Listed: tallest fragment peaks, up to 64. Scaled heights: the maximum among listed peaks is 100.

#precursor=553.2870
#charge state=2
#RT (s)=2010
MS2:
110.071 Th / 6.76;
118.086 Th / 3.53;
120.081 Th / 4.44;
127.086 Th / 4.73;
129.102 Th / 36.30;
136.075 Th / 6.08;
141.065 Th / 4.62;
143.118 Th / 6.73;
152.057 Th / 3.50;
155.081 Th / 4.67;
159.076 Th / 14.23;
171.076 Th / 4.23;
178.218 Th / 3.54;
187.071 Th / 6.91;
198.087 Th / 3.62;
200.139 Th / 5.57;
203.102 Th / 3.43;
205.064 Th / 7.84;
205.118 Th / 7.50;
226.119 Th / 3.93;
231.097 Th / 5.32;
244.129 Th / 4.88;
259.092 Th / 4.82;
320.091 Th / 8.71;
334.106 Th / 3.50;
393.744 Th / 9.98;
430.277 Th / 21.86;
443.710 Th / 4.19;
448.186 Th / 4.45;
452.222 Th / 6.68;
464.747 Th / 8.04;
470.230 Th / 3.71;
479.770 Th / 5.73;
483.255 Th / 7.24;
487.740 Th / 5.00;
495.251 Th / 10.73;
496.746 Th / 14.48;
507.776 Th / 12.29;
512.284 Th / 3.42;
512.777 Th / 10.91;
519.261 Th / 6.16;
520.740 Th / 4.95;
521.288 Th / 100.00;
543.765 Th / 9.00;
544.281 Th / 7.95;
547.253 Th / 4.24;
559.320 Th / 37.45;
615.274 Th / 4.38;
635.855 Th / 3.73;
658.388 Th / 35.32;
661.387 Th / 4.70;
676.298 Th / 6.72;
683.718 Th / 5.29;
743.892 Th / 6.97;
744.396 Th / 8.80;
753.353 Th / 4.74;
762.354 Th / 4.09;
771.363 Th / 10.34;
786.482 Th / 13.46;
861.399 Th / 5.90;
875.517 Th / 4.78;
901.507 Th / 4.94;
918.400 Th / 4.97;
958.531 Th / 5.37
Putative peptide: M[+15.9949]GDKVEARAI - near certain
PTMs: oxidation on M1; Molecular formula: C45H80N14O16S; Monoisotopic mass: 1104.5597 Da; Error: -0.3 ppm; Share of listed intensity explained: 51%; Bond coverage: 8 of 9; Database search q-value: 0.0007; Source protein: Pyruvate carboxylase, mitochondrial (PC, P11498); Residues: 149-158; Precursor neutral mass: 1104.559 Da
Fragment assignments: 141.065: b2-64 | 205.064: b2 | 320.091: b3 | 393.744: y7^2+ | 430.277: y4 | 443.710: b8-17^2+ | 448.186: b4 | 452.222: b8^2+ | 479.770: y9^2+ | 483.255: b5-64 | 487.740: b9^2+ | 519.261: a5 | 521.288: parent-64^2+ | 544.281: parent-18^2+ | 547.253: b5 | 559.320: y5 | 658.388: y6 | 676.298: b6 | 786.482: y7 | 901.507: y8 | 958.531: y9
Looks chimeric with: DAM[+15.9949]GVHTGDSV/2 at m/z 552.73, with 118.086: y1 | 187.071: b2 | 205.118: y2 | 334.106: b3 | 615.274: y6 | 771.363: y8 | 918.400: y9

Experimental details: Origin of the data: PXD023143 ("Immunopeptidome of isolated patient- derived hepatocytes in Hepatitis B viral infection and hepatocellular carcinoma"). The origin of the sample is Homo sapiens. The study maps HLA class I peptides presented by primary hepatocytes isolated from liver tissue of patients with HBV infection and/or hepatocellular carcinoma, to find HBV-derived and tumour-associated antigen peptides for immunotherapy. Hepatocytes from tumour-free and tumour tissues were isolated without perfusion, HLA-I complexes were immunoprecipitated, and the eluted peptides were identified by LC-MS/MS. The peptides went into the measurement without being digested by a protease. MS instrument: Orbitrap Fusion Lumos | fragmentation: HCD.